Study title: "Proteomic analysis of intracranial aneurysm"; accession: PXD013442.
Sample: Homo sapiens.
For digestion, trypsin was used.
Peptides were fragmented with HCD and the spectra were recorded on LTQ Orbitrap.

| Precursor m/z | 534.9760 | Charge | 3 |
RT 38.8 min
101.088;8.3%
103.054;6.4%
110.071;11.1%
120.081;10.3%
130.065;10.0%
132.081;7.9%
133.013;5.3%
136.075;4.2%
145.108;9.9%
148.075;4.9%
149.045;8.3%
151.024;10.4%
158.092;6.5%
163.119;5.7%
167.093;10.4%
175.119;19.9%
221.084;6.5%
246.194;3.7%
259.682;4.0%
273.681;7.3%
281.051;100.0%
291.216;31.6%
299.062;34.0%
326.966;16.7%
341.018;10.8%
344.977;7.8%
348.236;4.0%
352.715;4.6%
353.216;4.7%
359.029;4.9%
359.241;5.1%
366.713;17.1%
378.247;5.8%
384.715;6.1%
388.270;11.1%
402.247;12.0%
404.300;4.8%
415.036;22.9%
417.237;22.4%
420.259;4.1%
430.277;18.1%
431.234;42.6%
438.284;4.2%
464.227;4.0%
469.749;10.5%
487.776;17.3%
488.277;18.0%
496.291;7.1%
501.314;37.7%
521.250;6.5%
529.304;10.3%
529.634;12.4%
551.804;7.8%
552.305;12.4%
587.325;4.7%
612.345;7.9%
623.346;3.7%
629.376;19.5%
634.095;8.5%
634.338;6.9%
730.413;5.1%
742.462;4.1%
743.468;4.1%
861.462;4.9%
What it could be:
* [+144.1021]-K[+144.1021]EE[+57.0215]ELQAALAR [likely]
* [+144.1021]-K[+144.1021]E[+57.0215]EELQAALAR [unlikely]
The site of the modification is ambiguous.
Observed mass: 1601.906 Da
Labelled peaks for the first candidate: 431.23 [b4^2] | 501.31 [y5] | 175.12 [y1] | 629.38 [y6] | 430.28 [y4] | 488.28 [b5^2 13C] | 487.78 [b5^2] | 366.71 [b3^2] | 529.63 [p-NH3^3 13C] | 529.30 [p-NH3^3] | 612.35 [y6-NH3] | 551.80 [b6^2] | 273.68 [b2^2] | 158.09 [y1-NH3] | 359.24 [y3] | 861.46 [b4] | 587.33 [b7^2] | 742.46 [y7]